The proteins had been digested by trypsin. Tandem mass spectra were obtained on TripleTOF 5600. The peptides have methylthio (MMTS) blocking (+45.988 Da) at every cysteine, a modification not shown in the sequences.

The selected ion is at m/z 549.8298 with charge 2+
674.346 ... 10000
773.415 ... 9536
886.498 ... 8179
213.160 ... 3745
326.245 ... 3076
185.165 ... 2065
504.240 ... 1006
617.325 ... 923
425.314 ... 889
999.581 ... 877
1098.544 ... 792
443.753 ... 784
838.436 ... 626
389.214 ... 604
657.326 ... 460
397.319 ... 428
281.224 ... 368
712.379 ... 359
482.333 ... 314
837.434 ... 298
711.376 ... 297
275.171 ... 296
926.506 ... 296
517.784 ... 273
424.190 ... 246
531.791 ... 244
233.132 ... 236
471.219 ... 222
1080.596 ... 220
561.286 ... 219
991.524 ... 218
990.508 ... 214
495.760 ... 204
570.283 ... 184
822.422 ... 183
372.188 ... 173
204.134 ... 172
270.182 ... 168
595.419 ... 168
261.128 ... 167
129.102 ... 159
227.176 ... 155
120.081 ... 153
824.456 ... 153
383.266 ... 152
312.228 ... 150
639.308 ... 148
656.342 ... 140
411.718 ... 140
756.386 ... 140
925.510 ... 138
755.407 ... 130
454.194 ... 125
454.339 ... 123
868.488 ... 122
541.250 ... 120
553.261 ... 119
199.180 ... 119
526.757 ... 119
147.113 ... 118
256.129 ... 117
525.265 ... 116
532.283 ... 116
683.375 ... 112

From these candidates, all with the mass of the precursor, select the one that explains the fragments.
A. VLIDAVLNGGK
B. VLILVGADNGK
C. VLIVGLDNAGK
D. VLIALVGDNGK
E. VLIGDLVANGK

Candidate C. Matching the b and y ions to the spectrum gives 8 for A, 10 for B, 16 for C, 8 for D and 10 for E.

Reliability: near certain
Identified fragments: y1-H2O = 129.102, y1 = 147.113, a2 = 185.165, int LI-CO = 199.180, y2 = 204.134, b2 = 213.160, int LI = 227.176, int IVG = 270.182, y3 = 275.171, b3 = 326.245, y4-NH3 = 372.188, int LIVG = 383.266, y4 = 389.214, a4 = 397.319, b4 = 425.314, y9 2+ = 443.753, a5 = 454.339, b5 = 482.333, y5 = 504.240, b6 = 595.419, y6 = 617.325, y7-H2O = 656.342, y7-NH3 = 657.326, y7 = 674.346, y8-H2O = 755.407, y8-NH3 = 756.386, y8 = 773.415, y9-H2O = 868.488, y9 = 886.498, y10 = 999.581